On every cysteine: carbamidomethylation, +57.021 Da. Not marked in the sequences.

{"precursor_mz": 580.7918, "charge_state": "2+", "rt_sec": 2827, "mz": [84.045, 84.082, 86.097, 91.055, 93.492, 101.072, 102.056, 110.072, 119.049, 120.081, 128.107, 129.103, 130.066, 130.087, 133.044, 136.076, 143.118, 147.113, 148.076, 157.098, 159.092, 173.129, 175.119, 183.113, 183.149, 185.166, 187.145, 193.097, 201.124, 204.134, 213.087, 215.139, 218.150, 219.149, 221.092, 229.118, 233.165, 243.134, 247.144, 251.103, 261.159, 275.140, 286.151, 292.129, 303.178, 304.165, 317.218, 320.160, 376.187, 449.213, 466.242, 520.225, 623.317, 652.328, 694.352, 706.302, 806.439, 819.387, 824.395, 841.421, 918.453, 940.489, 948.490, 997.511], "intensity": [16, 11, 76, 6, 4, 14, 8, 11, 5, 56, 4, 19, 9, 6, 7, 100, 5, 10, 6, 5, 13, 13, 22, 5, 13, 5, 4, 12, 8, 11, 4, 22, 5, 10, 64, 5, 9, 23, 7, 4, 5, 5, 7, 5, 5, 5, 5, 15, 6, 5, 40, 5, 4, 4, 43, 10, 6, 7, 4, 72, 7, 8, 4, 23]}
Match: YGVFLDYQR, probability 0.99
Matched intensity: 71%; Observed mass: 1159.569 Da
Assignments: 136.076 = immonium Y | 86.097 = immonium L/I | 841.421 = y6 | 221.092 = b2 | 120.081 = immonium F | 694.352 = y5 | 466.242 = y3 | 997.511 = y8 | 175.119 = y1 | 129.103 = int. GV-CO | 84.045 = immonium Q-NH3 | 320.160 = b3 | 101.072 = immonium Q | 193.097 = a2 | 219.149 = int. VF-CO | 233.165 = int. FL-CO | 201.124 = int. LD-CO | 940.489 = y7 | 286.151 = y2-NH3 | 247.144 = int. VF | 376.187 = int. FLD | 304.165 = int. GVF | 261.159 = int. FL | 229.118 = int. LD | 292.129 = int. YQ | 157.098 = int. GV | 303.178 = y2 | 824.395 = y6-NH3

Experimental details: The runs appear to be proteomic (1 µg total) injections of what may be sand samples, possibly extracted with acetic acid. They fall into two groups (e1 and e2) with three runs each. The proteins had been digested by trypsin. The fragments were produced by HCD.